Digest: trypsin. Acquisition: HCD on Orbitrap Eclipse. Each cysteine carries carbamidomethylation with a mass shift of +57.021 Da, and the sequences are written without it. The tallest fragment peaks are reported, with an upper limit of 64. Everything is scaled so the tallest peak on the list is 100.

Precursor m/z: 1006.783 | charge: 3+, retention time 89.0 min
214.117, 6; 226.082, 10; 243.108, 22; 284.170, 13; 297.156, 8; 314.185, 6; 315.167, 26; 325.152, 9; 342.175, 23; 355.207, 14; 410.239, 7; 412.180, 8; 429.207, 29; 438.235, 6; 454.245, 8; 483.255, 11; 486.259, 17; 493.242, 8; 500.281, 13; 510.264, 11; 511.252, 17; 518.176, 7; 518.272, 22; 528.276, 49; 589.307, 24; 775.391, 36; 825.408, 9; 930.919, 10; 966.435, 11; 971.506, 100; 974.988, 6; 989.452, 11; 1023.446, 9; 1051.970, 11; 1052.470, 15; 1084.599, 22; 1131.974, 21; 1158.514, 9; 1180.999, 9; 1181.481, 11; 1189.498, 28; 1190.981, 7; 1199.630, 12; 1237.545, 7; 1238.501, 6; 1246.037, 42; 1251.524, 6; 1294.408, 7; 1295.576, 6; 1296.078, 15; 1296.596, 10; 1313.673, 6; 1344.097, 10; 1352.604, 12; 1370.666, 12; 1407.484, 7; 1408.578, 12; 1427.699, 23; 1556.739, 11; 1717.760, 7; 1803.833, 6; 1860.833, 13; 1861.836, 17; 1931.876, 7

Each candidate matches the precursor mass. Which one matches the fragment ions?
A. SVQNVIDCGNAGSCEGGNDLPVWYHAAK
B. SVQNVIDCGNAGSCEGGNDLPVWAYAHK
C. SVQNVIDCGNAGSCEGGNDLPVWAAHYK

B; SVQNVIDCGNAGSCEGGNDLPVWAYAHK.

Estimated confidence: confident, 99%
Peaks accounted for:
- 284.170: y2+
- 355.207: y3+
- 518.272: y4+
- 589.307: y5+
- 775.391: y6+
- 971.506: y8+
- 486.259: y8++
- 1084.599: y9+
- 1199.630: y10+
- 1313.673: y11+
- 1370.666: y12+
- 1427.699: y13+
- 1556.739: y14+
- 1803.833: y16+
- 1860.833: y17+
- 930.919: y17++
- 1931.876: y18+
- 966.435: y18++
- 1023.446: y19++
- 1051.970: y20++
- 1131.974: y21++
- 1189.498: y22++
- 1246.037: y23++
- 1295.576: y24++
- 1352.604: y25++
- 315.167: b3+
- 429.207: b4+
- 528.276: b5+
- 1158.514: b11+
- 1180.999: y22-NH3++
- 1237.545: y23-NH3++
- 1344.097: y25-NH3++
- 297.156: b3-H2O+
- 412.180: b4-NH3+
- 510.264: b5-H2O+
- 511.252: b5-NH3+
- 500.281: a5+
- 214.117: internal NV
- 243.108: internal QN
- 342.175: internal VQN
- 454.245: internal PVWA
- 1052.470: y20++ isotope
- 1296.078: y24++ isotope
- 1861.836: y17+ isotope